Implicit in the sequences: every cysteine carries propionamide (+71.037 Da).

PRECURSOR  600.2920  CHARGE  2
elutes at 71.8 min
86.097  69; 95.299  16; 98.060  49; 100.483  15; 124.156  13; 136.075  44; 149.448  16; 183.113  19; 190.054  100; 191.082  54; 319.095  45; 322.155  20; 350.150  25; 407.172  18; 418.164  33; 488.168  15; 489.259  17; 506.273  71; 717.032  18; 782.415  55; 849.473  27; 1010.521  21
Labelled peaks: 506.273 -> y4+ | 782.415 -> y6+ +YI | 1010.521 -> y8+ +EV | 190.054 -> b1+ +[Acetyl]-M[Oxidation] | 319.095 -> b2+ +E | 418.164 -> b3+ +V | 86.097 -> immonium L/I | 136.075 -> immonium Y
Best match: [Acetyl]-M[Oxidation]EVYIPSFR, probability 99%
Chemical formula: C55H82N12O16S | Monoisotopic mass: 1198.5692 Da | Explained intensity: 58% | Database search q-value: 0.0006 | From protein: Sorting nexin-24 (SNX24, Q17QS1) | Taxon: Bos taurus | Neutral mass: 1198.569 Da

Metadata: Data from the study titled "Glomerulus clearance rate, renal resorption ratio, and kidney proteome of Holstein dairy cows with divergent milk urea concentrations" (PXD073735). Biological source: Bos taurus. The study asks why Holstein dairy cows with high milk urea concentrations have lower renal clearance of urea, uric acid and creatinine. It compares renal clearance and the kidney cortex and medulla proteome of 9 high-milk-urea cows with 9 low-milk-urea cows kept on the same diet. Conditions of this sample: strain: German Holstein; material: kidney cortex and medulla; medium: total mixed ration, 15% crude protein. Digest: trypsin. MS instrument: Q Exactive HF.